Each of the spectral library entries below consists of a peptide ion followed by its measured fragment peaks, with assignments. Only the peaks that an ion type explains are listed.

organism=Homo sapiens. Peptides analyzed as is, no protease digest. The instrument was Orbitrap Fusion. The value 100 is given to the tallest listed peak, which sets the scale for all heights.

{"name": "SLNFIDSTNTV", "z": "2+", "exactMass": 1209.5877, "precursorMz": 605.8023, "ms2": [
  {"mz": 87.05, "ab": 24, "ann": "immonium N"},
  {"mz": 118.09, "ab": 14, "ann": "y1"},
  {"mz": 120.08, "ab": 15, "ann": "immonium F"},
  {"mz": 173.13, "ab": 93, "ann": "a2"},
  {"mz": 201.12, "ab": 45, "ann": "b2"},
  {"mz": 216.10, "ab": 14, "ann": "internal TN"},
  {"mz": 219.13, "ab": 35, "ann": "y2"},
  {"mz": 229.12, "ab": 9, "ann": "internal ID"},
  {"mz": 234.12, "ab": 31, "ann": "internal NF-CO"},
  {"mz": 262.12, "ab": 19, "ann": "internal NF"},
  {"mz": 315.17, "ab": 55, "ann": "b3"},
  {"mz": 316.15, "ab": 10, "ann": "y3-NH3"},
  {"mz": 375.20, "ab": 14, "ann": "internal LNF"},
  {"mz": 434.24, "ab": 23, "ann": "a4"},
  {"mz": 462.23, "ab": 54, "ann": "b4"},
  {"mz": 521.26, "ab": 20, "ann": "y5"},
  {"mz": 547.32, "ab": 12, "ann": "a5"},
  {"mz": 557.31, "ab": 20, "ann": "b5-H2O"},
  {"mz": 575.32, "ab": 54, "ann": "b5"},
  {"mz": 618.27, "ab": 28, "ann": "y6-H2O"},
  {"mz": 619.26, "ab": 14, "ann": "y6-NH3"},
  {"mz": 636.28, "ab": 71, "ann": "y6"},
  {"mz": 690.35, "ab": 19, "ann": "b6"},
  {"mz": 731.36, "ab": 14, "ann": "y7-H2O"},
  {"mz": 732.35, "ab": 11, "ann": "y7-NH3"},
  {"mz": 749.37, "ab": 30, "ann": "y7"},
  {"mz": 878.42, "ab": 15, "ann": "b8"},
  {"mz": 896.44, "ab": 11, "ann": "y8"},
  {"mz": 974.46, "ab": 10, "ann": "b9-H2O"},
  {"mz": 992.47, "ab": 39, "ann": "b9"},
  {"mz": 1075.50, "ab": 12, "ann": "b10-H2O"},
  {"mz": 1093.52, "ab": 100, "ann": "b10"}
]}
Est. probability: 99%